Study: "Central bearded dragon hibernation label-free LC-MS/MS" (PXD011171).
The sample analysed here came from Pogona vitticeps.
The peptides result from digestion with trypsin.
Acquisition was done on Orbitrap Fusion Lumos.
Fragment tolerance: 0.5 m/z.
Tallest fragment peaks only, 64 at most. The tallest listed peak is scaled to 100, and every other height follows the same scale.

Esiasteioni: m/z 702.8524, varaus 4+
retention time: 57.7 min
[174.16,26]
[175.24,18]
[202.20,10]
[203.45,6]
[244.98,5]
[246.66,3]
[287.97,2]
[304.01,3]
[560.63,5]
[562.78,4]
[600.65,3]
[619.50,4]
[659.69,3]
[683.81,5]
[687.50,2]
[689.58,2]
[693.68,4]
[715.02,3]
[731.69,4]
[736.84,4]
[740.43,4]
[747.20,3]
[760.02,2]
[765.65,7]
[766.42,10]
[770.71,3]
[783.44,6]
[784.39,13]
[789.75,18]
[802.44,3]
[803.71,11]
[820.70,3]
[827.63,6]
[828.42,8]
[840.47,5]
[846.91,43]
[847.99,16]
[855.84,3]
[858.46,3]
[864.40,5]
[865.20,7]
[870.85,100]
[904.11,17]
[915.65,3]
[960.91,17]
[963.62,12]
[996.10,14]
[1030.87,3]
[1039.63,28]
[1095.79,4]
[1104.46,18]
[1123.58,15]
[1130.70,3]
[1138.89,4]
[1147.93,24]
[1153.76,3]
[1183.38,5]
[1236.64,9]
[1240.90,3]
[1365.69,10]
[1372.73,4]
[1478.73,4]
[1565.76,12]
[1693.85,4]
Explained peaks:
175.24	y1 +R
963.62	y8
1123.58	y9 +C(cam)
1236.64	y10 +L
1365.69	y11 +E
1478.73	y12 +I
1565.76	y13 +S
1693.85	y14 +K
904.11	y15++ +L
960.91	y16++ +L
996.10	y17++ +A
1039.63	y18++ +S
1104.46	y19++ +E
1147.93	y20++ +S
1183.38	y21++ +A
1240.90	y22++ +D
Putative peptide: TVAGDASESALLKSIELC(cam)C(cam)GSVKEQR - confident, 99%
PTMs: carbamidomethylation on C18 and carbamidomethylation on C19 | Molecular formula: C115H198N34O43S2 | Monoisotopic mass: 2807.3793 Da | Precursor mass error: +0.4 ppm | Backbone bonds with an ion: 16 of 25 | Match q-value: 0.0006 | Source protein: Sodium/potassium-transporting ATPase subunit alpha (ATP1A1, A0ABM5FQV5) | Taxon: Pogona vitticeps | Measured neutral mass: 2807.380 Da | Order not shown by the fragments: T1-G4, C19-Q25